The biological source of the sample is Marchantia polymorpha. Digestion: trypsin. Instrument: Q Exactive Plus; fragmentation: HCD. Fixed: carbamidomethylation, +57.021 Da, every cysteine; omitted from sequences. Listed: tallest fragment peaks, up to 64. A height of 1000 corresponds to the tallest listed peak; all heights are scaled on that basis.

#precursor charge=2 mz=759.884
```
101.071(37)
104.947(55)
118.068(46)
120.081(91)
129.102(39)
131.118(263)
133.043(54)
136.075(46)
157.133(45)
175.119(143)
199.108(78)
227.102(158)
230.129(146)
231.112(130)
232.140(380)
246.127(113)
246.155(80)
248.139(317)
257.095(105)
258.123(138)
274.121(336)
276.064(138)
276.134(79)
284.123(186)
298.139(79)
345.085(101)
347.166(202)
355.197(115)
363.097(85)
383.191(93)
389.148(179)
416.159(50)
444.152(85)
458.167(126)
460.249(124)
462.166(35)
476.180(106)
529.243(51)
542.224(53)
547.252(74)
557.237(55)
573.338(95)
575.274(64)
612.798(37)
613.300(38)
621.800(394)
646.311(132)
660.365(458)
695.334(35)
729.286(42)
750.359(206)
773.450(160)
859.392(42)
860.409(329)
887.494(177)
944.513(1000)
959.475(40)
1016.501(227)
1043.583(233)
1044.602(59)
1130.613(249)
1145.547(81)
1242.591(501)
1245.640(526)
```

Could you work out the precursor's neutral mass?
1517.753 Da, the result of (m/z minus 1.00728) times 2.

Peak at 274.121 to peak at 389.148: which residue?
The spacing comes out at 115.027. That corresponds to aspartate (D), residue mass 115.027.

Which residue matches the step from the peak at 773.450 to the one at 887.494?
Subtraction gives 114.044, which matches the residue mass of asparagine (N) (114.043).

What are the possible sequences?
* LCDSVGNISLIDGR, 0.99

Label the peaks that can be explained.
133.043 -> Imm-C(cam) | 175.119 -> y1 | 232.140 -> y2 | 246.127 -> a2 | 274.121 -> b2 | 276.064 -> int CD | 345.085 -> int CDS-H2O | 347.166 -> y3 | 363.097 -> int CDS | 389.148 -> b3 | 458.167 -> b4-H2O | 460.249 -> y4 | 462.166 -> int CDSV | 476.180 -> b4 | 557.237 -> b5-H2O | 573.338 -> y5 | 660.365 -> y6 | 729.286 -> b7-NH3 | 773.450 -> y7 | 859.392 -> b8 | 887.494 -> y8 | 944.513 -> y9 | 1043.583 -> y10 | 1130.613 -> y11 | 1245.640 -> y12
Likely co-fragmented peptide: QFPEGVVDAAEEAR/2 at m/z 759.36, with 246.155 -> y2 | 276.134 -> b2 | 575.274 -> y5 | 646.311 -> y6 | 860.409 -> y8 | 959.475 -> y9 | 1016.501 -> y10 | 1145.547 -> y11 | 1242.591 -> y12